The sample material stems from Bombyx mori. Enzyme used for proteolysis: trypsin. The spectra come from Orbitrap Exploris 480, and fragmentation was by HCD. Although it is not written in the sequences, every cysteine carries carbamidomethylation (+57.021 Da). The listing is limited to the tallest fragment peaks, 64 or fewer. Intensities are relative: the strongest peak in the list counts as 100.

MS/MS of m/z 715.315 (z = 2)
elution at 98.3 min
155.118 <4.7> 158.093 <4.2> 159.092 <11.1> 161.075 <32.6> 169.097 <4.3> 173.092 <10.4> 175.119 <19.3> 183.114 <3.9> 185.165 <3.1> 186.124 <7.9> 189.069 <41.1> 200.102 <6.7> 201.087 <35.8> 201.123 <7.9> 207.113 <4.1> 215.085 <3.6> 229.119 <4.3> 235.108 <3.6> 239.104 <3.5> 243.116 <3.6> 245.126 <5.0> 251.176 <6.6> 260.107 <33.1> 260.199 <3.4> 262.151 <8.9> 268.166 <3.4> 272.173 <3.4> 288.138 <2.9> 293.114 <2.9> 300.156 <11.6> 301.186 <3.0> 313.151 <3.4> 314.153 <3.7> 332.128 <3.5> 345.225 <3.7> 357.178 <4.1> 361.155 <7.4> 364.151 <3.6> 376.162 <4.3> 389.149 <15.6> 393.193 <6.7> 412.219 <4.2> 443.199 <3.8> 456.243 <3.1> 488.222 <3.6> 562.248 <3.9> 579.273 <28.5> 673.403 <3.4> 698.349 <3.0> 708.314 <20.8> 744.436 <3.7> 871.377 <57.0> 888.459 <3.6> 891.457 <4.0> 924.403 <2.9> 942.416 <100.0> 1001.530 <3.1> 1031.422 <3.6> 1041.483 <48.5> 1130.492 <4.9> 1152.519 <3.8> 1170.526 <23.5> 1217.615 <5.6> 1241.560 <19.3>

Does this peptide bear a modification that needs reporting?
No modifications to list.

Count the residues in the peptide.
It contains 12 residues.

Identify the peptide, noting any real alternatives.
* GMAEVAYEWMSR (almost certain)

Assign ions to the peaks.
[(158.093, "y1-NH3"), (159.092, "W immonium"), (161.075, "a2"), (173.092, "internal AE-CO"), (175.119, "y1"), (189.069, "b2"), (201.087, "internal AE"), (201.123, "internal EV-CO"), (207.113, "internal AY-CO"), (229.119, "internal EV"), (235.108, "internal AY"), (245.126, "y2-NH3"), (260.107, "b3"), (262.151, "y2"), (293.114, "internal YE"), (300.156, "internal AEV"), (332.128, "internal MAE"), (361.155, "a4"), (364.151, "internal AYE"), (376.162, "y3-NH3"), (389.149, "b4"), (393.193, "y3"), (488.222, "b5"), (562.248, "y4-NH3"), (579.273, "y4"), (708.314, "y5"), (871.377, "y6"), (924.403, "y7-H2O"), (942.416, "y7"), (1041.483, "y8"), (1152.519, "y9-H2O"), (1170.526, "y9"), (1241.560, "y10")]

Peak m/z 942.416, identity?
m/z 942.416 represents y7, namely the last 7 residues (AYEWMSR), charge 1+.

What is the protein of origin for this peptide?
Nucleoporin Nup133/Nup155-like N-terminal domain-containing protein (A0A8R2R3M0), residues 828 to 839.